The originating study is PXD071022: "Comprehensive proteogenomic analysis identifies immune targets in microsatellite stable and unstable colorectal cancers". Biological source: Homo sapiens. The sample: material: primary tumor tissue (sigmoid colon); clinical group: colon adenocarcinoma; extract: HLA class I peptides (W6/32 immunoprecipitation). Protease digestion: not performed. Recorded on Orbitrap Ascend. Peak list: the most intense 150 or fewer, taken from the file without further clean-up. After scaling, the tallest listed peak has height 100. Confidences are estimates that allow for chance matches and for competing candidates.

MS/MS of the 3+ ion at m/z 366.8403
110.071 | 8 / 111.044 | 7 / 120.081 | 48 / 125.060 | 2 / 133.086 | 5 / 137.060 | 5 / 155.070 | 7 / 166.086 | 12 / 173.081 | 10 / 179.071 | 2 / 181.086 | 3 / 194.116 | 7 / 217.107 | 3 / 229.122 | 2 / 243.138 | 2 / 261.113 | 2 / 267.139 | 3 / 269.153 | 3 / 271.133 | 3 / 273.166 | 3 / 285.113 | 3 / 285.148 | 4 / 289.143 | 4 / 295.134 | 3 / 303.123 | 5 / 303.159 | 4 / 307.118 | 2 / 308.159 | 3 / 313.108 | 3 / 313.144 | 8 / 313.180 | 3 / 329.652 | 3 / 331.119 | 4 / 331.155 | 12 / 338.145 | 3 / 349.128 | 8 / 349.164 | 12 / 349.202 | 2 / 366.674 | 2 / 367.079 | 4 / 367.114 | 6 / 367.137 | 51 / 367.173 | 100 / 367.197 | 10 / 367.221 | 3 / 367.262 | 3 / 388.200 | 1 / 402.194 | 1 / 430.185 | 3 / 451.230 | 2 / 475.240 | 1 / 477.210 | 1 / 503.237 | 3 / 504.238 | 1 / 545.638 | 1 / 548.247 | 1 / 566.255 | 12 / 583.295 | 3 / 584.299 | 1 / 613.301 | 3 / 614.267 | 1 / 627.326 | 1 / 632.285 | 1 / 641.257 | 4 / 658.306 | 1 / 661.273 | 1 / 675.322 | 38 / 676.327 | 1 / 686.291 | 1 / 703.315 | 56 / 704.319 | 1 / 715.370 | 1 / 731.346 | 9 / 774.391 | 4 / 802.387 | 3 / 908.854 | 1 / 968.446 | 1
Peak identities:
166.086,y1
338.145,b3
451.230,b4
566.255,b5
703.315,b6
802.387,b7
548.247,b5-18
675.322,a6
774.391,a7
503.237,HLDH internal
110.071,Imm-H
120.081,Imm-F
504.238,HLDH internal M+1
676.327,a6 M+1
704.319,b6 M+1
Candidate: AEHLDHVMF (99%)
Elemental formula: C49H71N13O14S
Calculated monoisotopic mass: 1097.4964 Da
Explained intensity: 35%
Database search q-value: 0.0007
From protein: Phosphoacetylglucosamine mutase (PGM3, O95394)
Species: Homo sapiens
Observed mass: 1097.499 Da